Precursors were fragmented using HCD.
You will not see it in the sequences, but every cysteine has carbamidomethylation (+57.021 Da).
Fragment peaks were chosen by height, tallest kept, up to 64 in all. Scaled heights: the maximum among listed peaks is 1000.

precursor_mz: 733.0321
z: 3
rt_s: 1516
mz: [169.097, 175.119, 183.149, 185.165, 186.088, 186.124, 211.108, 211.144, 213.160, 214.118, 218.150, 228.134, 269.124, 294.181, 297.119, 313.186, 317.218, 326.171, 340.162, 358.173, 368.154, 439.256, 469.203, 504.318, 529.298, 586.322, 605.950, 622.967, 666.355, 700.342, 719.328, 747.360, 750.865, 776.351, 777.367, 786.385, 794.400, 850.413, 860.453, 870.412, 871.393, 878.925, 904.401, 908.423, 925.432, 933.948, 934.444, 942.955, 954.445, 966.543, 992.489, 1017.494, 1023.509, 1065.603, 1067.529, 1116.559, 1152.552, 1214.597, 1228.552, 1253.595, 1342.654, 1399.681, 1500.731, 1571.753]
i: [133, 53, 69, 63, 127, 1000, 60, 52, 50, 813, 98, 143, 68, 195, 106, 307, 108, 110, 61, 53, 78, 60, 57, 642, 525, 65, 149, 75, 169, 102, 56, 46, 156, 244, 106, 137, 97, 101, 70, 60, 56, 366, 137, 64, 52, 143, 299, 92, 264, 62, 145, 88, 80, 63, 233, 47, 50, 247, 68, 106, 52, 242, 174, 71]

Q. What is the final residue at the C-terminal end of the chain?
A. K, that is, lysine.

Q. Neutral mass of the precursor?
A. 2196.074 Da, which is the difference m/z − 1.00728 multiplied by 3.

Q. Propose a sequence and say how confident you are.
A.
- NVVQGGAATGQFLCQHPDVAK [confident, 99%]

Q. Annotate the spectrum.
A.
| m/z | ion |
|---|---|
| 218.150 | y2+ |
| 317.218 | y3+ |
| 529.298 | y5+ |
| 666.355 | y6+ |
| 954.445 | y8+ |
| 1067.529 | y9+ |
| 1214.597 | y10+ |
| 1342.654 | y11+ |
| 1399.681 | y12+ |
| 700.342 | y12++ |
| 1500.731 | y13+ |
| 750.865 | y13++ |
| 1571.753 | y14+ |
| 786.385 | y14++ |
| 850.413 | y16++ |
| 878.925 | y17++ |
| 942.955 | y18++ |
| 992.489 | y19++ |
| 214.118 | b2+ |
| 313.186 | b3+ |
| 870.412 | y17-NH3++ |
| 933.948 | y18-H2O++ |
| 934.444 | y18-NH3++ |
| 186.124 | a2+ |
| 186.088 | internal QG |
| 228.134 | internal VQ |
| 358.173 | internal ATGQ |

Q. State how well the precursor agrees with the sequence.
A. Referenced to the computed m/z of 733.0321, the error is -0.1 ppm.

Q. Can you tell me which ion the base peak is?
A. The ion a2+ gives the peak at m/z 186.124; it corresponds to the first 2 residues (NV), charge 1+, minus CO.